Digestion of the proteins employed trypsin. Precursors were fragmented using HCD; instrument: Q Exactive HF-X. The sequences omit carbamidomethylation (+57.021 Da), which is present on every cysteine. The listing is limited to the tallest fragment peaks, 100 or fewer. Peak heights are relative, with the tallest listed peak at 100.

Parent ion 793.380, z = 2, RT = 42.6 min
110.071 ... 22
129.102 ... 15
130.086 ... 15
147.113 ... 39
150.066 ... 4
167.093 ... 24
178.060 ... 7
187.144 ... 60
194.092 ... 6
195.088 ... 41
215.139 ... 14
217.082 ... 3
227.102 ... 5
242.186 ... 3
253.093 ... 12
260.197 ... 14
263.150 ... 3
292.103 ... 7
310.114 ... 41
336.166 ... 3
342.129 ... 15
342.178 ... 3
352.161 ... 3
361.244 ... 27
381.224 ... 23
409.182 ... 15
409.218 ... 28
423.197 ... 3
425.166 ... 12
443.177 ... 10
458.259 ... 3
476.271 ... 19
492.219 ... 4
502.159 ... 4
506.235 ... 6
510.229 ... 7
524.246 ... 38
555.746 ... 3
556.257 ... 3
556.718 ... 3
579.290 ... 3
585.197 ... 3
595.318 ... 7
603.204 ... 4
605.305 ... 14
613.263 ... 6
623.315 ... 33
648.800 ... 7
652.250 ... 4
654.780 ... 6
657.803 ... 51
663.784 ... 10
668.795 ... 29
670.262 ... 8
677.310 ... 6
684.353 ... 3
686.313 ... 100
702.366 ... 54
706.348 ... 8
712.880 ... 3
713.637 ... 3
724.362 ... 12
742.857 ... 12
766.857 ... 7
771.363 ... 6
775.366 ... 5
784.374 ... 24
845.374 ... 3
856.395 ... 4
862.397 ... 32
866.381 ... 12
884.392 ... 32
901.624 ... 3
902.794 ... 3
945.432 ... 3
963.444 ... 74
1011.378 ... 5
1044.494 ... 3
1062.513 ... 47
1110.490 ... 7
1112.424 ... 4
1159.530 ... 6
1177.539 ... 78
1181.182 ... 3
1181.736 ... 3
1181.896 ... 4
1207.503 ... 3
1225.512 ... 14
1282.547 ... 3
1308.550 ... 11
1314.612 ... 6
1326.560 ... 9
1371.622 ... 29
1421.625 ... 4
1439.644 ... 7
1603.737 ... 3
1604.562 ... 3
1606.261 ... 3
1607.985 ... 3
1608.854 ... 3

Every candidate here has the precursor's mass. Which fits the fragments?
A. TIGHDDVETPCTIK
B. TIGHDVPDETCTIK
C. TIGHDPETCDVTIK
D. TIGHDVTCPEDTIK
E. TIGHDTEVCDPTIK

Result: D, TIGHDVTCPEDTIK. Matches among the b and y ions: 18 for A, 21 for B, 18 for C, 26 for D and 18 for E.

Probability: 99%
Fragment matches: imm(H) 110.071 | y1-18 129.102 | y1-17 130.086 | y1 147.113 | GH-28 internal 167.093 | a2 187.144 | GH internal 195.088 | b2 215.139 | DT internal 217.082 | PE internal 227.102 | y2-18 242.186 | HD internal 253.093 | y2 260.197 | GHD internal 310.114 | PED internal 342.129 | HDV internal 352.161 | y3 361.244 | a4 381.224 | GHDV internal 409.182 | b4 409.218 | IGHD internal 423.197 | PEDT internal 443.177 | y4-18 458.259 | y4 476.271 | CPED internal 502.159 | b5-18 506.235 | b5 524.246 | b10^2+ 555.746 | PEDTI internal 556.257 | a6 595.318 | b11^2+ 613.263 | b6 623.315 | y11-18^2+ 648.800 | b12-18^2+ 654.780 | y11^2+ 657.803 | b12^2+ 663.784 | y12-18^2+ 677.310 | y6-18 684.353 | y12^2+ 686.313 | y6 702.366 | b7-18 706.348 | b7 724.362 | y13^2+ 742.857 | parent-18^2+ 784.374 | y7-17 845.374 | a8 856.395 | y7 862.397 | b8-18 866.381 | b8 884.392 | y8-18 945.432 | y8 963.444 | y9-18 1044.494 | y9 1062.513 | b10 1110.490 | y10-18 1159.530 | y10 1177.539 | b11-18 1207.503 | b11 1225.512 | b12-18 1308.550 | b12 1326.560 | y12 1371.622 | b13-18 1421.625 | b13 1439.644